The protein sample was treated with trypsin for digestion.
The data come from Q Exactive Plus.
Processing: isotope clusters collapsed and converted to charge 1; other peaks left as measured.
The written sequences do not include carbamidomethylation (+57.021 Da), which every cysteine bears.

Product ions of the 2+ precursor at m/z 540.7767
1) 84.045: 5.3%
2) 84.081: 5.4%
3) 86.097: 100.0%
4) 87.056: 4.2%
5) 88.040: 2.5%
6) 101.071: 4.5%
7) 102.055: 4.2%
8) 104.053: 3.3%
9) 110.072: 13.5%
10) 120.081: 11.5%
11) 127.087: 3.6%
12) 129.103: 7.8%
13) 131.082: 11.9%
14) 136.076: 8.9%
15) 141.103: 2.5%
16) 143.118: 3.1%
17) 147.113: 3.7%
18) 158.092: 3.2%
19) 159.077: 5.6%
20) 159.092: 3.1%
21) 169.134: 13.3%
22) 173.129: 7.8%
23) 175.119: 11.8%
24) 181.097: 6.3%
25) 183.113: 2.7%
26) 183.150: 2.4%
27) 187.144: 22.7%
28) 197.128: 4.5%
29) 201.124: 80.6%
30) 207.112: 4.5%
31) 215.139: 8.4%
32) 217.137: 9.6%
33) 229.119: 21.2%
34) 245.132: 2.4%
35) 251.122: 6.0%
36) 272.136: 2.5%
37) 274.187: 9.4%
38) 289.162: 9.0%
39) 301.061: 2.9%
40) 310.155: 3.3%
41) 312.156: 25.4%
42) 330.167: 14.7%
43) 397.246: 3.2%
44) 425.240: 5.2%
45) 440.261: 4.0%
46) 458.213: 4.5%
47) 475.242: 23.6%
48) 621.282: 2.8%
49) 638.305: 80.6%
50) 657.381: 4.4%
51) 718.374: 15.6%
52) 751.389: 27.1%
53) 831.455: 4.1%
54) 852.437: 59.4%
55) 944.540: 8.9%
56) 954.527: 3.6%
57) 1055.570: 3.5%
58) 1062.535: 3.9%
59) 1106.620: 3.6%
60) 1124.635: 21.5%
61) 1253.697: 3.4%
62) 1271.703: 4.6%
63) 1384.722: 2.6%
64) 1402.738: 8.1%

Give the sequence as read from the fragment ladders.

At charge 2+, a precursor m/z of 540.7767 gives a neutral mass of 1079.539 Da.

The y series goes from the C-terminus, and its starting value is water plus a proton (19.018):
y1 175.119: +156.101 = R
y ion 289.162: +114.043 = a mass that would fit N, or G + G
y ion 475.242: +186.080 = W
y ion 638.305: +163.063 = Y
y ion 751.389: +113.084 = L/I
y ion 852.437: +101.048 = T
What is left from the last y ion to MH+: 228.11 = tentatively D + L/I, or E + V, or M + P, order unknown

b series, read from the N-terminus, beginning at a proton (1.007):
b2 229.119: +228.112 = tentatively D + L/I, or E + V, or M + P, order unknown
b3 330.167: +101.048 = T

Result: {228.112}TLYW{114.043}R, incomplete where a mass is shown. L = Leu or Ile.

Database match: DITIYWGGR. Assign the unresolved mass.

DI accounts for the 228.112 gap (calc. 228.111).
GG accounts for the 114.043 gap (calc. 114.043).
Whole peptide: calculated 1079.540 Da, measured 1079.539.

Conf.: 0.99
Fragment annotation:
175.119 → y1
289.162 → y3
475.242 → y4
638.305 → y5
751.389 → y6
852.437 → y7
229.119 → b2
330.167 → b3
158.092 → y1-NH3
272.136 → y3-NH3
458.213 → y4-NH3
621.282 → y5-NH3
312.156 → b3-H2O
425.240 → b4-H2O
88.040 → a1
201.124 → a2
187.144 → internal-IT-CO
197.128 → internal-IT-H2O
215.139 → internal-IT
86.097 → L/I immonium
136.076 → Y immonium
159.092 → W immonium